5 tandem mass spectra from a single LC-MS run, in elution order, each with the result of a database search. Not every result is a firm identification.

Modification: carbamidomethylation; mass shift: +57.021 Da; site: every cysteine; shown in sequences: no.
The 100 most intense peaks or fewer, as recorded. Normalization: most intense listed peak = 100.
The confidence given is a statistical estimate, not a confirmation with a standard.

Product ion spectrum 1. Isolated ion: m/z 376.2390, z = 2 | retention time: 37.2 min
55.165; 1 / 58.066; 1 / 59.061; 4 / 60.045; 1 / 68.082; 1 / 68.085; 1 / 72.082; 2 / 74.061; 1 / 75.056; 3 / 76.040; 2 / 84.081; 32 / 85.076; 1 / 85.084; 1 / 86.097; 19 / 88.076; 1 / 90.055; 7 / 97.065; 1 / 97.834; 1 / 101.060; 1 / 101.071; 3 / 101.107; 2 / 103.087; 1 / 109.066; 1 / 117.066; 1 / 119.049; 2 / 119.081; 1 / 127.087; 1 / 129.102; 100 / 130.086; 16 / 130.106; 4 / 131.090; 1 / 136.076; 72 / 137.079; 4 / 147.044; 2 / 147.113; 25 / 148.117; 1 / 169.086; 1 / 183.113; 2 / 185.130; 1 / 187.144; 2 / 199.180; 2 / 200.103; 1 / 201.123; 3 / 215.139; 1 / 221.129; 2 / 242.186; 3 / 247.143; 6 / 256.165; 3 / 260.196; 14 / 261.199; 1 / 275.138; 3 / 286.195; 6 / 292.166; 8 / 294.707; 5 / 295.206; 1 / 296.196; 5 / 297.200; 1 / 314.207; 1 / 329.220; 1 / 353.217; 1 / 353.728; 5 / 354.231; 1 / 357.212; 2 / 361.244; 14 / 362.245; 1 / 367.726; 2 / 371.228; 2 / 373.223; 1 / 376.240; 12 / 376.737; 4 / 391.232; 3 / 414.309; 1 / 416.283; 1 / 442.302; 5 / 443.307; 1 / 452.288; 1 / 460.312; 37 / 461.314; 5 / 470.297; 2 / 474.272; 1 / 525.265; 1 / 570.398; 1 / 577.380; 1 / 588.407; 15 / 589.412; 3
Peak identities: no ion series assigned
Rank 1: no peptide assigned

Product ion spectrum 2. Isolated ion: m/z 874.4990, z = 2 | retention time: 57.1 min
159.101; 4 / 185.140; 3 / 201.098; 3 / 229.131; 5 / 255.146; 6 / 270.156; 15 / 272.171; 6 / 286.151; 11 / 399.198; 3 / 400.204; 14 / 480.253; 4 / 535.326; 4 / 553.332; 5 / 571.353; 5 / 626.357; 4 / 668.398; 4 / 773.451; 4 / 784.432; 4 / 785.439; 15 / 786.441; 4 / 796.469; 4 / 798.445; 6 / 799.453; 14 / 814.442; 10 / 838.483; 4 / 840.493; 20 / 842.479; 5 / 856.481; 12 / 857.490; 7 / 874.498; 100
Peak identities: no ion series assigned
Rank 1: unassigned

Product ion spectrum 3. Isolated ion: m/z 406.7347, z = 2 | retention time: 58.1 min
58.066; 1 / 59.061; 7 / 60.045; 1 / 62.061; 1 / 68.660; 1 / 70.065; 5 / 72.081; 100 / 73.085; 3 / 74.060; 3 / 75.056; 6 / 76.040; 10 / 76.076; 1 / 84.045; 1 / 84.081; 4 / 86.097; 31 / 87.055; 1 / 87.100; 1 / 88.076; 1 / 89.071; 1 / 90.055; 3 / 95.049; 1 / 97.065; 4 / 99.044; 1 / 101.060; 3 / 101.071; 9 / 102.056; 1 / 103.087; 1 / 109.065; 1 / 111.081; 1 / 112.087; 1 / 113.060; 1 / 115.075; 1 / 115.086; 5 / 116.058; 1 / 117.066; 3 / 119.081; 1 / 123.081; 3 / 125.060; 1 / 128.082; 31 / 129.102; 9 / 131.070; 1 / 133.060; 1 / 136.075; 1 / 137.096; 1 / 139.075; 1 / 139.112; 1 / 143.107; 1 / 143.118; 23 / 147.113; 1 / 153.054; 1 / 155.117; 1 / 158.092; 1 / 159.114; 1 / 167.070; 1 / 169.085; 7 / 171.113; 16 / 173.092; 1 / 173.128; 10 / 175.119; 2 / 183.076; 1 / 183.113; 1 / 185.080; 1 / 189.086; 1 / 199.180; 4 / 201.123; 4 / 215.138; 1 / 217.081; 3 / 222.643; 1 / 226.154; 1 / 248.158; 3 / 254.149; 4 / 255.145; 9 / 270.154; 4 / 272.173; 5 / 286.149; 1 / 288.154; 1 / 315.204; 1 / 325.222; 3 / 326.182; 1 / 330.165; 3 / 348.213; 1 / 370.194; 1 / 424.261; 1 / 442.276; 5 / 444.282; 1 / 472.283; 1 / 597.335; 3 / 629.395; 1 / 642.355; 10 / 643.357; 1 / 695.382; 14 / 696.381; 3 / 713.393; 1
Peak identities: no ion series assigned
Rank 1: no peptide assigned

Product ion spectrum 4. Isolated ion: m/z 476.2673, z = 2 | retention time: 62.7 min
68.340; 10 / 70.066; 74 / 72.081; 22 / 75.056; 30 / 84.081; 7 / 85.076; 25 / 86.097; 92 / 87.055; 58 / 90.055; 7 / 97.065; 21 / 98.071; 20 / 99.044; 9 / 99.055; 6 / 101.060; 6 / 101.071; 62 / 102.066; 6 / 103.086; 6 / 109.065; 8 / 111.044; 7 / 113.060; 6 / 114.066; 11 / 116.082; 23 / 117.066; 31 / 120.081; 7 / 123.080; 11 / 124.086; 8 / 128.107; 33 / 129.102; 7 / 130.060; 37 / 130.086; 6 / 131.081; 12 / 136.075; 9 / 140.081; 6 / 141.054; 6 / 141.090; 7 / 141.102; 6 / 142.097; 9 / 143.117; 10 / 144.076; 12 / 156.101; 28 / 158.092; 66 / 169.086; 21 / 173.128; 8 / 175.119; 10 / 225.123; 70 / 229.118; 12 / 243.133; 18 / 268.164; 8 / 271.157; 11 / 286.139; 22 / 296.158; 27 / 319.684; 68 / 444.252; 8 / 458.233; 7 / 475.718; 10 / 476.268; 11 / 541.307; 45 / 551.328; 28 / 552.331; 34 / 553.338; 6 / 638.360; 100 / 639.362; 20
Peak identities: no ion series assigned
Rank 1: no confident match

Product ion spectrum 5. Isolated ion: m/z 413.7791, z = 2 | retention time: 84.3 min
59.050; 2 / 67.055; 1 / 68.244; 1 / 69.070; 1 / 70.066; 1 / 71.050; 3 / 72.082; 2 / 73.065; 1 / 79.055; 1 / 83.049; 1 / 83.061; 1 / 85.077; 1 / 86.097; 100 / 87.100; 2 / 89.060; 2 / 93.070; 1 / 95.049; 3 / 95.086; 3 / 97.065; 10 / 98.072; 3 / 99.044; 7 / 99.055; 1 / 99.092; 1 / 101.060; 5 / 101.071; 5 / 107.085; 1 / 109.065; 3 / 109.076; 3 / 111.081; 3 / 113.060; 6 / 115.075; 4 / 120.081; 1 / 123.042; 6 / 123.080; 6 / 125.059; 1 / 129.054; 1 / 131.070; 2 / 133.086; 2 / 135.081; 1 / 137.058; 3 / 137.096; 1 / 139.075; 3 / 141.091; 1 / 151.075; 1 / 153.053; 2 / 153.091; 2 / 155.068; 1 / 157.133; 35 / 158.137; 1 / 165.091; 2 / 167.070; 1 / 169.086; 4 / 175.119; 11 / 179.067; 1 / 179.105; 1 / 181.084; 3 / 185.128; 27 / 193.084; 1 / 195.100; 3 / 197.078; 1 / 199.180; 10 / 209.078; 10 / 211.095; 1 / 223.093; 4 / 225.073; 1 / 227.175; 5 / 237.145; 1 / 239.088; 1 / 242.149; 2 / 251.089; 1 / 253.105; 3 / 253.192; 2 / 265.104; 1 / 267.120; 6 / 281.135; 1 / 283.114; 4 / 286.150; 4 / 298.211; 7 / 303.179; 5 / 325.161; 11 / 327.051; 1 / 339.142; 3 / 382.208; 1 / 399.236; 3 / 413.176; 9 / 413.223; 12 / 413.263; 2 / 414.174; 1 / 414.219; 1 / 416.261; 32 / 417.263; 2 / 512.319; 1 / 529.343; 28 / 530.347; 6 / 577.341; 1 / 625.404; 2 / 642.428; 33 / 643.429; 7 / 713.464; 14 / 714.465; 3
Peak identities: Imm-L/I (86.097), a2 (157.133), y5 (642.428), y3 (416.261), y4 (529.343), b2 (185.128), y6 (713.464), y1 (175.119), int LL-CO (199.180), b3 (298.211), y5 M+1 (643.429), y4 M+1 (530.347), y2 (303.179), Imm-Q (101.071), int LL (227.175), y2-NH3 (286.150), y6 M+1 (714.465), y3-NH3 (399.236), Imm-L/I M+1 (87.100), y3 M+1 (417.263), y5-NH3 (625.404), int LQ (242.149), y4-NH3 (512.319), a2 M+1 (158.137)
Rank 1: LALLLQR
Match confidence: 95%
Alternative assignments: -
Explained intensity: 63% | Bonds covered: 6 of 6 | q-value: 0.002

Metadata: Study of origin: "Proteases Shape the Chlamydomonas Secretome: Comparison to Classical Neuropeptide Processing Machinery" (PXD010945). Organism: Chlamydomonas reinhardtii. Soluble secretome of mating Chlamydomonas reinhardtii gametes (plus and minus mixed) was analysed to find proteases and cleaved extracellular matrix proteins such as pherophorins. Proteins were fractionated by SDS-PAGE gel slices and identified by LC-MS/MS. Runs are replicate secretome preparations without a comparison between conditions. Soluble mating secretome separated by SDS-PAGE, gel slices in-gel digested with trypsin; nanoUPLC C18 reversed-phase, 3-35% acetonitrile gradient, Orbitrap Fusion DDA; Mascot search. Sample details: material: soluble secretome of mating gametes; extract: SDS-PAGE gel slice, tryptic digest. Enzyme: trypsin. Spectra were acquired on Orbitrap Fusion.